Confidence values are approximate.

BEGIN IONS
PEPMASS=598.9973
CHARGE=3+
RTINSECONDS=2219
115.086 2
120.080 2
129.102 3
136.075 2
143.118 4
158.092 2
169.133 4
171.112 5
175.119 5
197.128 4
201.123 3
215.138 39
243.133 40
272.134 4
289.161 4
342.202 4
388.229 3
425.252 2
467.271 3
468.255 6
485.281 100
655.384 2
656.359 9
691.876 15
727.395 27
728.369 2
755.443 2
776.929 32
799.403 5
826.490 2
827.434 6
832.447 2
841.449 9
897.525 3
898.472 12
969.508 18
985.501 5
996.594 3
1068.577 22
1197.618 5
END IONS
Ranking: {"LEVAAGLRSVAQDPVGGR": 0.99}
Chemical formula: C76H131N25O25
Error: -2.6 ppm
Intensity explained: 81%
Backbone bonds with an ion: 13 of 17
Neutral mass: 1793.970 Da
Stretches of unproven order: G6-R8, Q12-D13
Ion assignments:
* 485.281 = y5
* 243.133 = b2
* 215.138 = a2
* 776.929 = y16++
* 727.395 = y15++
* 691.876 = y14++
* 898.472 = y9
* 656.359 = y13++
* 841.449 = y17++
* 468.255 = y5-NH3
* 175.119 = y1
* 799.403 = y8
* 985.501 = y10
* 171.112 = int. VA
* 289.161 = y3
* 342.202 = b3
* 143.118 = int. VA-CO
* 272.134 = y3-NH3
* 197.128 = int. PV
* 169.133 = int. PV-CO
* 388.229 = y4
* 158.092 = y1-NH3
* 728.369 = y7
* 832.447 = y17-H2O++

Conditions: Sample details: run type: standard. The spectra were recorded with HCD fragmentation. Sample: chemically synthesised peptides.